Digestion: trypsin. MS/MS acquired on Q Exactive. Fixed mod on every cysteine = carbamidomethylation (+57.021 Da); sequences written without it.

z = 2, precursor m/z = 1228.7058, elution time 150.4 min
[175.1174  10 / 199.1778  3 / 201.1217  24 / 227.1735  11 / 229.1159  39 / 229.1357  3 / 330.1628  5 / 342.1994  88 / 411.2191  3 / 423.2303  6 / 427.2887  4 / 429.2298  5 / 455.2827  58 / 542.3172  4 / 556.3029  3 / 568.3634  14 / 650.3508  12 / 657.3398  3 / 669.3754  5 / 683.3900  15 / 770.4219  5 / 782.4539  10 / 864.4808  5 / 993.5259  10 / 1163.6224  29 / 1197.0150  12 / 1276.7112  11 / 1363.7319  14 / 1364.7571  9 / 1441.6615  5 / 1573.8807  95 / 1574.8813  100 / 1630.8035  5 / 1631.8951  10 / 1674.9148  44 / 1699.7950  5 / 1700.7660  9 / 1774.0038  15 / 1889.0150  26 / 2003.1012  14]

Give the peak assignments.
175.12: y1, 423.23: y3, 650.35: y6, 864.48: y8, 993.53: y9, 1163.62: y11, 1276.71: y12, 1363.73: y13, 1573.88: y15, 1674.91: y16, 1774.00: y17, 1889.02: y18, 229.12: b2, 342.20: b3, 455.28: b4, 568.36: b5, 683.39: b6, 782.45: b7, 1574.88: b15-H2O, 201.12: a2, 427.29: a4, 199.18: internal IL-CO, 227.17: internal IL, 429.23: internal LDVT

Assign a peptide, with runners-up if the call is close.
DILLLDVTPLSLGIETLGGIFTR (confidence 0.99)